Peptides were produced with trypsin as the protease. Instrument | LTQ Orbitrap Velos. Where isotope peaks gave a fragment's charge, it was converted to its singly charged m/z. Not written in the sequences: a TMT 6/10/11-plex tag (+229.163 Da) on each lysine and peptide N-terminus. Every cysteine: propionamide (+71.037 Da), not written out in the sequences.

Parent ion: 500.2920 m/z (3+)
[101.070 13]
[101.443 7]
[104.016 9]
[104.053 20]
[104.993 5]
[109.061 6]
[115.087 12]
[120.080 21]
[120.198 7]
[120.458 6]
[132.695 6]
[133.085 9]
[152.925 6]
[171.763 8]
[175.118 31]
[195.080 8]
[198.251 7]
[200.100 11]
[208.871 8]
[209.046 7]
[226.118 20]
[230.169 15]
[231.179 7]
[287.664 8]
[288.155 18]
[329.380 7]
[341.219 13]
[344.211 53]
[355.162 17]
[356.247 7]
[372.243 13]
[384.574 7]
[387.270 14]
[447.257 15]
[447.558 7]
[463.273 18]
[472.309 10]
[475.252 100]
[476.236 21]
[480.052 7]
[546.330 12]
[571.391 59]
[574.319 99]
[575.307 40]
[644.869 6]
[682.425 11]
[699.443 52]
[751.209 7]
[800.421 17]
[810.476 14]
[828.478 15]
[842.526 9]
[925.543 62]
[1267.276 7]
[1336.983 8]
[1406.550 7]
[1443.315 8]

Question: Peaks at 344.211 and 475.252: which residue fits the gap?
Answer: The spacing comes out at 131.041. That corresponds to methionine (M), residue mass 131.040.

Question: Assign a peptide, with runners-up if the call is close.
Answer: NMVPQ[Deamidated]QALVIR
Probability: 0.98

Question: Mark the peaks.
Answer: [(175.118, "y1"), (387.270, "y3"), (571.391, "y5"), (699.443, "y6"), (925.543, "y8"), (463.273, "y8++"), (344.211, "b1"), (475.252, "b2"), (574.319, "b3"), (800.421, "b5"), (682.425, "y6-NH3"), (447.257, "a2"), (546.330, "a3"), (200.100, "int. QA"), (355.162, "int. PQ[Deamidated]Q"), (101.070, "immonium Q"), (104.053, "immonium M"), (230.169, "tag ion")]

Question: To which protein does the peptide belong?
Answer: Sodium/potassium-transporting ATPase subunit alpha-1 (Atp1a1, Q8VDN2), residues 163 to 173; number of other genes with the same peptide: 3.

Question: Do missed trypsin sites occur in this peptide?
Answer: No, none.